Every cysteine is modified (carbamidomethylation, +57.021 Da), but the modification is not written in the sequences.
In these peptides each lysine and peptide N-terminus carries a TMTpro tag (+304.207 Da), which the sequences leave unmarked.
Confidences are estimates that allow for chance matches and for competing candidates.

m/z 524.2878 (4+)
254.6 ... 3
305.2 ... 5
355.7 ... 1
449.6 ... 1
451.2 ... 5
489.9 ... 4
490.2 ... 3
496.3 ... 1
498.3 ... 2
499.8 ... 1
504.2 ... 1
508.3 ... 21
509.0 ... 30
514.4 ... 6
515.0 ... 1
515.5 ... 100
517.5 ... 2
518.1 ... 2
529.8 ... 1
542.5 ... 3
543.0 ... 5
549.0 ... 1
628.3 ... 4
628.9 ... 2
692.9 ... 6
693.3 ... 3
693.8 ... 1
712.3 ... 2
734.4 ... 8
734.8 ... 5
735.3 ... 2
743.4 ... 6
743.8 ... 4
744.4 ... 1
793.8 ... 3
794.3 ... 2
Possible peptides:
  TQDENHLLETTGK (99%)
Modifications: only the fixed ones; Elemental formula: C77[13C]14H150N20[15N]4O31; Theoretical neutral mass: 2093.1250 Da; Share of listed intensity explained: 63%; Cleavages seen: 6 of 12; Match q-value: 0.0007; Protein: Ketol-acid reductoisomerase (NADP(+)) (ilvC, A0A291QG73); Residues: 307-319; Order not shown by the fragments: T1-H6
Fragment annotation: 451.2 y1 | 508.3 y2 | 305.2 y3^2+ | 515.5 b6^2+ | 628.3 b8^2+ | 692.9 b9^2+ | 743.4 b10^2+ | 793.8 b11^2+ | 734.4 b10-18^2+

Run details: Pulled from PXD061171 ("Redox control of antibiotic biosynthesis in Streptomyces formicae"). Material from Streptomyces formicae was analysed. Sample conditions: material: whole-cell biomass; medium: SFM agar; time: 5 days growth. Enzyme used for proteolysis: trypsin. Acquired on Orbitrap Eclipse with CID. Fragment masses are of low resolution, good to about 0.5 m/z.